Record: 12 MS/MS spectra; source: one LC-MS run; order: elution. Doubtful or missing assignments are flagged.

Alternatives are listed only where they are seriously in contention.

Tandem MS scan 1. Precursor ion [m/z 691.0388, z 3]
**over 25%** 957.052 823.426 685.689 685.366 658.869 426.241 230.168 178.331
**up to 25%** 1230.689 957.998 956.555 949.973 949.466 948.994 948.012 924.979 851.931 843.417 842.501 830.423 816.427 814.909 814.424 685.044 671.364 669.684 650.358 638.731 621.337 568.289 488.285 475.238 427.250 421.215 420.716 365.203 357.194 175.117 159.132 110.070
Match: [TMT6plex]-RGSQGDSK[TMT6plex]QQN[Deamidated]GPPR, probability 0.65 / anything else, probability 0.35
Precursor neutral mass: 2070.095 Da
What each peak is: 175.117 y1; 230.168 intact tag; 426.241 y4; 621.337 y9++; 814.424 b11-H2O++; 814.909 y13++; 823.426 b11++; 830.423 b6; 843.417 y14++; 851.931 b12++; 948.994 b14++

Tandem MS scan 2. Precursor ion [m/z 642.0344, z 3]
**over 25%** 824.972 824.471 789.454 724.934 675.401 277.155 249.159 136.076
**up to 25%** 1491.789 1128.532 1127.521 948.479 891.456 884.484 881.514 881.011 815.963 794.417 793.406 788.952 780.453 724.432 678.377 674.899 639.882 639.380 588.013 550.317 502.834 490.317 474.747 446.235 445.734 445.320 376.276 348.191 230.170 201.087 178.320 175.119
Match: YLAEVATGDDK[TMT6plex]K[TMT6plex]R, probability 0.99
Error: -0.9 ppm
Protein: 14-3-3 protein sigma (SFN, P31947)
Species: Homo sapiens
Precursor neutral mass: 1923.081 Da
Residues whose order the peaks leave open: T7-D9
What each peak is: 136.076 immonium Y; 175.119 y1; 201.087 internal AE; 230.170 intact tag; 249.159 a2; 277.155 b2; 348.191 b3; 445.320 y3++; 502.834 y4++; 639.380 y7++; 639.882 y7++ iso1; 674.899 y8++; 675.401 y8++ iso1; 724.432 y9++; 724.934 y9++ iso1; 788.952 y10++; 815.963 y11-NH3++; 824.471 y11++; 824.972 y11++ iso1; 881.011 y12++; 881.514 y12++ iso1

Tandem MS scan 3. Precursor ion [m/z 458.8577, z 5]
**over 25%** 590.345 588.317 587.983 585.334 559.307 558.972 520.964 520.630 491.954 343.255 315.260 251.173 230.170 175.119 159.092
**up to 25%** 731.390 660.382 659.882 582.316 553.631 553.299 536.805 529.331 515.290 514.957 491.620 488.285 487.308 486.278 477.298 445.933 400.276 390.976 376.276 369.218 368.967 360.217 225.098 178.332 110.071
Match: [TMT6plex]-LWSN[Deamidated]SHRPELVRPALER, probability 0.90
Error: -1.0 ppm
Protein: Aldo-keto reductase family 1 member C2 (AKR1C2, P52895)
Species: Homo sapiens
Precursor neutral mass: 2289.252 Da
Residues whose order the peaks leave open: P8-E9, L10-R12, A14-E16
What each peak is: 110.071 immonium H; 159.092 immonium W; 175.119 y1; 225.098 internal SH; 230.170 intact tag; 315.260 a1; 343.255 b1; 445.933 y11+++; 477.298 y8++; 488.285 y4; 491.620 y12+++; 491.954 y12+++ iso1; 520.630 y13+++; 520.964 y13+++ iso1; 529.331 b2; 558.972 y14+++; 559.307 y14+++ iso1; 585.334 y5; 587.983 y15+++; 588.317 y15+++ iso1; 590.345 y10++; 659.882 y11-NH3++; 660.382 y11-NH3++ iso1; 731.390 b4

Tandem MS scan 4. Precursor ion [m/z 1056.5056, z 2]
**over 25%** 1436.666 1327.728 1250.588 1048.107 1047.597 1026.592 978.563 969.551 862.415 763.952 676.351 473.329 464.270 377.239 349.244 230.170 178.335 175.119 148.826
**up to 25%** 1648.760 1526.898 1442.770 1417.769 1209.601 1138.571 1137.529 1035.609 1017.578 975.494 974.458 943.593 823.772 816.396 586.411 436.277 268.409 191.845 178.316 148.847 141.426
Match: [TMT6plex]-FSPDGELYASGSED[Dehydrated]GTLR, probability 0.40 / [TMT6plex]-FSPDGELYASGSEDGT[Dehydrated]LR, probability 0.15 / [TMT6plex]-FSPDGELYASGS[Dehydrated]EDGTLR, probability 0.15 / [TMT6plex]-FSPDGELYASGSE[Dehydrated]DGTLR, probability 0.10 / anything else, probability 0.20
Protein: Serine-threonine kinase receptor-associated protein (STRAP, Q9Y3F4)
Species: Homo sapiens
Precursor neutral mass: 2110.997 Da
What each peak is for the leading candidate: 175.119 y1; 230.170 intact tag; 349.244 a1; 377.239 b1; 436.277 a2; 464.270 b2; 676.351 b4; 816.396 y8; 862.415 b6; 974.458 y10; 975.494 b7; 1137.529 y11; 1138.571 b8; 1209.601 b9; 1250.588 y12; 1436.666 y14; 1648.760 y16

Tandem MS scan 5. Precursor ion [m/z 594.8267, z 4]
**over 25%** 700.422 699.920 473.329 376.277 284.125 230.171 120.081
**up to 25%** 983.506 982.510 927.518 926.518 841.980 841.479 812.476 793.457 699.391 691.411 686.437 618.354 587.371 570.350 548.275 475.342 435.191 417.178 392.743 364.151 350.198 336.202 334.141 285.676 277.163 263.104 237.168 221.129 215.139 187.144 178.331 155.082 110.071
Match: ITFDAFPGEPDK[TMT6plex]ELNPK[TMT6plex], probability 0.90
Error: -0.1 ppm
Protein: Aminoacyl tRNA synthase complex-interacting multifunctional protein 1 (AIMP1, Q12904)
Species: Homo sapiens
Precursor neutral mass: 2375.278 Da
Residues whose order the peaks leave open: I1-T2, F3-A5, P7-E9, P10-L14
What each peak is: 120.081 immonium F; 155.082 internal PG; 187.144 a2; 215.139 b2; 230.171 intact tag; 237.168 y2++; 263.104 internal FD; 284.125 internal PGE; 285.676 y3-NH3++; 334.141 internal FDA; 364.151 internal TFD; 376.277 y1; 435.191 internal TFDA; 473.329 y2; 548.275 b5; 570.350 y3-NH3; 587.371 y3; 691.411 y8-NH3++; 699.391 internal EPDK[TMT6plex]; 699.920 y8++; 700.422 y8++ iso1; 812.476 y5-NH3; 841.479 y11++; 926.518 internal PDK[TMT6plex]ELN; 927.518 internal PDK[TMT6plex]ELN iso1

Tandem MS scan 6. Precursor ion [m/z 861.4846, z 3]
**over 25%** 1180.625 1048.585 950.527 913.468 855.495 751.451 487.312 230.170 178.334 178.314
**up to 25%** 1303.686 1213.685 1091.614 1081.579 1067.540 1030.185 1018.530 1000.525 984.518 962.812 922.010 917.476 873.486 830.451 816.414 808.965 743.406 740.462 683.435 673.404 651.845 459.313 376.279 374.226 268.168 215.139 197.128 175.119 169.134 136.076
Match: [TMT6plex]-SGLPVGPEN[Deamidated]GVELSK[TMT6plex]EELIR, probability 0.90
Error: -1.9 ppm
Protein: Signal recognition particle receptor subunit alpha (SRPRA, P08240)
Species: Homo sapiens
Precursor neutral mass: 2581.432 Da
Residues whose order the peaks leave open: S1-G2, P4-V5, G10-V11, E12-I19
What each peak is: 169.134 internal PV-CO; 175.119 y1; 197.128 internal PV; 230.170 intact tag; 268.168 internal GLP; 374.226 b2; 459.313 a3; 487.312 b3; 673.404 y9++; 683.435 b5; 740.462 b6; 751.451 y11++; 808.965 y12++; 855.495 prec-H2O+++; 873.486 y13++; 922.010 y14++; 950.527 y15++; 1048.585 y17++; 1081.579 b9

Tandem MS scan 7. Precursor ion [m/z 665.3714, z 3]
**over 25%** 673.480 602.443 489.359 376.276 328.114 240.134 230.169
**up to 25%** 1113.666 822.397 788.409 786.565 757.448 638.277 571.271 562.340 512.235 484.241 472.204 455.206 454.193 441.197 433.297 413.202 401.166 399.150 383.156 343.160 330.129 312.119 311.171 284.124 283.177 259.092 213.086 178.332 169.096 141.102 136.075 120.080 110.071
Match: EEAAAVPAAAPDDLALLK[TMT6plex], probability 0.99
Error: -0.5 ppm
Protein: Protein LYRIC (MTDH, Q86UE4)
Species: Homo sapiens
Precursor neutral mass: 1993.092 Da
Residues whose order the peaks leave open: P7-A10, P11-D13
What each peak is: 141.102 internal PA-CO; 169.096 internal PA; 213.086 internal PD; 230.169 intact tag; 240.134 internal PAA; 259.092 b2; 284.124 internal APD; 311.171 internal PAAA; 312.119 b3-H2O; 328.114 internal PDD; 330.129 b3; 343.160 internal EAAA; 376.276 y1; 383.156 b4-H2O; 399.150 internal APDD; 401.166 b4; 441.197 internal PDDL; 454.193 b5-H2O; 472.204 b5; 489.359 y2; 512.235 internal PDDLA; 571.271 b6; 602.443 y3; 673.480 y4; 786.565 y5; 1113.666 y8

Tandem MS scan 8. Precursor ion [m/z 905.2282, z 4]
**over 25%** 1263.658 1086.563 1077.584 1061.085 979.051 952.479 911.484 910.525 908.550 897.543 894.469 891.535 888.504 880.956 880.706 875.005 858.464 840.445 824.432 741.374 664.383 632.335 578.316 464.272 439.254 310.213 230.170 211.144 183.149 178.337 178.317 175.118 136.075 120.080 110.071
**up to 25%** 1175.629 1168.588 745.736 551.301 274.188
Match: [TMT6plex]-AYNYVAQEVDDYHAFQTLTHIYNK[TMT6plex]VR isolated at M+1, probability 0.90
Protein: UDP-glucose:glycoprotein glucosyltransferase 1 (UGGT1, Q9NYU2)
Species: Homo sapiens
Precursor neutral mass: 3616.884 Da (M+1 peak)
Residues whose order the peaks leave open: A1-Y2, Q7-E8, V9-D10, D11-Y12, F15-I21, Y22-K24
What each peak is: 110.071 immonium H; 120.080 immonium F; 136.075 immonium Y; 175.118 y1; 230.170 intact tag; 274.188 y2; 464.272 b2; 578.316 b3; 741.374 b4; 745.736 y16+++; 840.445 b5; 875.005 y12++; 891.535 y5-NH3; 894.469 b6-NH3; 908.550 y5; 910.525 y13++; 911.484 b6; 979.051 y14++; 1168.588 b8

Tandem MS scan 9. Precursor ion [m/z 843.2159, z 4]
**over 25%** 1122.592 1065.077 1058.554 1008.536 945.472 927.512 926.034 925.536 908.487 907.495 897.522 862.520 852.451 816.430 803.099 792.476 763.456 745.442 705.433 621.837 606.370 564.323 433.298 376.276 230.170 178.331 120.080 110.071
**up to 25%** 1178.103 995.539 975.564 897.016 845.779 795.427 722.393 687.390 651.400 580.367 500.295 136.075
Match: [TMT6plex]-SEQLEELFSQVGPVK[TMT6plex]QC[Carbamidomethyl]FVVTEK[TMT6plex] isolated at M+1, probability 0.90
Protein: RNA-binding protein 28 (RBM28, Q9NW13)
Species: Homo sapiens
Precursor neutral mass: 3368.834 Da (M+1 peak)
Residues whose order the peaks leave open: S1-L4, F8-V11, P13-V19, T21-E22
What each peak is: 120.080 immonium F; 230.170 intact tag; 376.276 y1; 606.370 y3; 687.390 b4; 705.433 y4; 816.430 b5; 897.016 y11++; 897.522 y11++ iso1; 925.536 y12++; 926.034 y12++ iso1; 945.472 b6; 1058.554 b7

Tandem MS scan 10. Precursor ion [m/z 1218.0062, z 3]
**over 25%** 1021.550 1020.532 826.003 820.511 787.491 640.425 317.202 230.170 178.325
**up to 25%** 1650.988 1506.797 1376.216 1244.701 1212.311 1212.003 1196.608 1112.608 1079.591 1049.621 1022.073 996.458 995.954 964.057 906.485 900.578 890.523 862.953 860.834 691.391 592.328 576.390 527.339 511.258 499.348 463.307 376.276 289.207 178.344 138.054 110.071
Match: [TMT6plex]-SPIIFIGTGEHIDDFEPFK[TMT6plex]TQPFISK[TMT6plex] isolated at M+1, probability 0.99
Protein: Signal recognition particle subunit SRP54 (SRP54, P61011)
Species: Homo sapiens
Precursor neutral mass: 3650.997 Da (M+1 peak)
Residues whose order the peaks leave open: P2-I3, G7-E10, I12-D14, P17-K19, T20-Q21, P22-F23
What each peak is: 110.071 immonium H; 230.170 intact tag; 289.207 a1; 317.202 b1; 376.276 y1; 463.307 y2; 499.348 a3; 527.339 b3; 576.390 y3; 640.425 b4; 691.391 b11++; 787.491 b5; 820.511 y5; 826.003 y10++; 862.953 b14++; 890.523 y11++; 900.578 b6; 964.057 y12++; 1049.621 y7; 1212.003 prec-NH3+++; 1244.701 b10; 1376.216 y20++; 1650.988 y10

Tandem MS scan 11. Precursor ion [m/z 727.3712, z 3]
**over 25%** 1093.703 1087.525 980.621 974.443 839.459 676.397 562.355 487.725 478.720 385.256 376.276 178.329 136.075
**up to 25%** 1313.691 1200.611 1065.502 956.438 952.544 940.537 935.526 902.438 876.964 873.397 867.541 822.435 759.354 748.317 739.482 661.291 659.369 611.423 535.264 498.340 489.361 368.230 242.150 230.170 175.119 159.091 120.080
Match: FGIGDGNLQYYLYNWK[TMT6plex], probability 0.99
Error: -1.1 ppm
Protein: Glycylpeptide N-tetradecanoyltransferase 1 (NMT1, P30419)
Species: Homo sapiens
Precursor neutral mass: 2179.092 Da
Residues whose order the peaks leave open: F1-N7, L8-Q9
What each peak is: 120.080 immonium F; 136.075 immonium Y; 159.091 immonium W; 230.170 intact tag; 242.150 internal LQ; 376.276 y1; 562.355 y2; 659.369 y3-NH3; 661.291 b7; 676.397 y3; 822.435 y4-NH3; 839.459 y4; 902.438 b9; 935.526 y5-NH3; 952.544 y5; 1065.502 b10

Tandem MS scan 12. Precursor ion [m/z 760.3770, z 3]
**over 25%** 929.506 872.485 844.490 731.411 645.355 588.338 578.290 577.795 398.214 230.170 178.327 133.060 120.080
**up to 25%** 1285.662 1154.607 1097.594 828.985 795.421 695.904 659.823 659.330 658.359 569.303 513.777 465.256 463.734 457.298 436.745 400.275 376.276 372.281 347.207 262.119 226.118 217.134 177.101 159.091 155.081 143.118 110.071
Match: [TMT6plex]-GIGMGNIGPAGMGMEGIGFGIN, probability 0.90
Error: -0.9 ppm
Protein: Heterogeneous nuclear ribonucleoprotein M (HNRNPM, P52272)
Species: Homo sapiens
Precursor neutral mass: 2278.109 Da
Residues whose order the peaks leave open: G1-I2, N6-I7, P9-A10, G13-I21
What each peak is: 120.080 immonium F; 133.060 y1; 155.081 internal GP; 226.118 internal GPA; 230.170 intact tag; 262.119 internal GFG; 372.281 a2; 400.275 b2; 457.298 b3; 588.338 b4; 645.355 b5; 844.490 a7; 872.485 b7; 929.506 b8; 1097.594 b10; 1154.607 b11; 1285.662 b12

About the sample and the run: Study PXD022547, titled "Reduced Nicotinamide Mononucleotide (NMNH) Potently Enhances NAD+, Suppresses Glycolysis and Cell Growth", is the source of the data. Taxonomy: Homo sapiens. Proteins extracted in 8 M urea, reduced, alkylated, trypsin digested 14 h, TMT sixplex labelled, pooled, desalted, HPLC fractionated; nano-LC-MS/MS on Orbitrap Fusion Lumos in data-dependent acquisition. Sample conditions: material: cultured cells. Protein digestion was performed with trypsin. Spectra from Orbitrap Fusion Lumos, fragmentation method HCD.